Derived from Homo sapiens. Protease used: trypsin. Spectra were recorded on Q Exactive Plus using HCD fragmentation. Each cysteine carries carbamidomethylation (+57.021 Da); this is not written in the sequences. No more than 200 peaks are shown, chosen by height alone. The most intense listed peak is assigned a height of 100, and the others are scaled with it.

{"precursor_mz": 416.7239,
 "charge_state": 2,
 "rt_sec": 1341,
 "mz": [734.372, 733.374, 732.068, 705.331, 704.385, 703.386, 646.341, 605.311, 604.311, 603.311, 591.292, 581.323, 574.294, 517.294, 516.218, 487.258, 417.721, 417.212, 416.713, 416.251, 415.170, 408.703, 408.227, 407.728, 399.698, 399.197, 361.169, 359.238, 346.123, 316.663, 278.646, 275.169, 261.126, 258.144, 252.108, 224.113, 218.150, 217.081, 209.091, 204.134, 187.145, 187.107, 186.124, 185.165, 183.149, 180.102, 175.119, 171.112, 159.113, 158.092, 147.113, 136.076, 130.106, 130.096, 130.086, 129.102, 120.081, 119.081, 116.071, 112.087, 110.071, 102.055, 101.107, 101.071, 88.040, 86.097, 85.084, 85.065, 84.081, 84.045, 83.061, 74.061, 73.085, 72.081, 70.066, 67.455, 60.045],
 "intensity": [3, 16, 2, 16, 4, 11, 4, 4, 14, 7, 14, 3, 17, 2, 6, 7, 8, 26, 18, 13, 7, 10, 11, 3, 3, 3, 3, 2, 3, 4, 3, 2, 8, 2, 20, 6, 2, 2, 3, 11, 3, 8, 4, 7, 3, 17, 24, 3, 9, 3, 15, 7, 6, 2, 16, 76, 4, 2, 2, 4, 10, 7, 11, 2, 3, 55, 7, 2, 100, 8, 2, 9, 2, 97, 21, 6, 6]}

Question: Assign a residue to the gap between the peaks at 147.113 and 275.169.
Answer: Peak-to-peak difference 128.056; matches glutamine (Q), residue mass 128.059.

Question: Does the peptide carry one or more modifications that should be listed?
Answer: No modifications to list.

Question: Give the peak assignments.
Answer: y1 = 147.113 | y2 = 275.169 | y4 = 517.294 | y5 = 646.341 | y6 = 733.374 | b2 = 187.107 | y1-H2O = 129.102 | y1-NH3 = 130.086 | y2-NH3 = 258.144 | a2 = 159.113 | internal SEE = 346.123 | imm(S) = 60.045 | imm(V) = 72.081 | imm(E-H2O) = 84.045 | imm(K-NH3) = 84.081 | imm(L/I) = 86.097 | imm(Q) = 101.071 | imm(K) = 101.107 | imm(E) = 102.055 | imm(V) iso1 = 73.085 | imm(K-NH3) iso1 = 85.084 | y1-H2O iso1 = 130.106 | y6 iso1 = 734.372

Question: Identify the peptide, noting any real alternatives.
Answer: VSEEIQK
Match confidence: 0.95

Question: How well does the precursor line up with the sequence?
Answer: Since the calculated m/z is 416.7242, the error works out to -0.7 ppm.

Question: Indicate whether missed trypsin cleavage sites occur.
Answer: Count: 0.

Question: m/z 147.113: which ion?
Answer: The peak at m/z 147.113 is assigned to y1, which represents the last residue (K), charge 1+.